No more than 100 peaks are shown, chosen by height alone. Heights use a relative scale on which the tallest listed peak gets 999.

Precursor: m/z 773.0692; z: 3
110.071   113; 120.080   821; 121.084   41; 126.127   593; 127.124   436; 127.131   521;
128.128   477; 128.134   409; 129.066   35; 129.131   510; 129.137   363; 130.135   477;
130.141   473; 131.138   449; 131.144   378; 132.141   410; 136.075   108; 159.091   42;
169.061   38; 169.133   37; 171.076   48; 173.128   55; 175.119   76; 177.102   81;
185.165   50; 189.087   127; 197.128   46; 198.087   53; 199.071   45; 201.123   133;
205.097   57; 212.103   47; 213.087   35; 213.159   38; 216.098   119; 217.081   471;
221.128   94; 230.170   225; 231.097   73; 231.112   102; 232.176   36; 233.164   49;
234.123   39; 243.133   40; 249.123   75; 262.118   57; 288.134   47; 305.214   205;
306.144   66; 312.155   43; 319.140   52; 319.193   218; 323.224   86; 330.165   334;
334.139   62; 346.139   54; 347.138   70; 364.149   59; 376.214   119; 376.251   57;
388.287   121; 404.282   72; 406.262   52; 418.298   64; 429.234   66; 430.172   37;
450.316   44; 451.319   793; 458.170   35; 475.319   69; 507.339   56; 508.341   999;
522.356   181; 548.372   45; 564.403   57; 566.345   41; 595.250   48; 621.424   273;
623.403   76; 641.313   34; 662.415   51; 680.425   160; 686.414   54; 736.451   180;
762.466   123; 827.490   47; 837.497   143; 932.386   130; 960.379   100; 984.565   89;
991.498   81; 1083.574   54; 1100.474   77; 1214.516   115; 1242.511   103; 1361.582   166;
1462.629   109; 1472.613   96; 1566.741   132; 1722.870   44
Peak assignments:
y1	451.319
y2	508.341
y3	621.424
y4	736.451
y5	837.497
y6	984.565
b2	217.081
b3	330.165
b4	429.234
b2-H2O	199.071
b3-H2O	312.155
b6-H2O	641.313
a2	189.087
VT-CO internal	173.128
LV-CO internal	185.165
SQ-H2O internal	198.087
VT internal	201.123
TE-H2O internal	213.087
LV internal	213.159
SQ internal	216.098
FT-CO internal	221.128
TE internal	231.097
FT-H2O internal	231.112
EL internal	243.133
FT internal	249.123
FTD-H2O internal	346.139
SQM internal	347.138
FTD internal	364.149
Imm-F	120.080
cleaved tag	305.214
reporter ion	126.127
reporter ion	127.124
reporter ion	127.131
reporter ion	128.128
reporter ion	128.134
reporter ion	129.131
reporter ion	129.137
reporter ion	130.135
reporter ion	130.141
reporter ion	131.138
reporter ion	131.144
reporter ion	132.141
Imm-F isotope	121.084
Ranking: {"SELVTESQMQSIFTDIGK[TMTpro]": "very high, 99%"}
PTMs: a TMTpro tag on K18
Chemical formula: C94[13C]7H166N22[15N]2O35S
Error: +0.6 ppm
Share of listed intensity explained: 71%
Neutral mass: 2316.186 Da
Stretches of unproven order: S1-E2, T5-I12

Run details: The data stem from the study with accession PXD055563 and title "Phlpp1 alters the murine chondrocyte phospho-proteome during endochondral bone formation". The sample under study is from Mus musculus. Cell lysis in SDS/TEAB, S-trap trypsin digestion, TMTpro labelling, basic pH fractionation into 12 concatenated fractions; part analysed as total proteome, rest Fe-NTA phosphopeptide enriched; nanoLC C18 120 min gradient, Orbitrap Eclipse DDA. Sample details: material: chondrocytes; extract: total protein (unenriched); fraction: 10. The protein sample was treated with trypsin for digestion.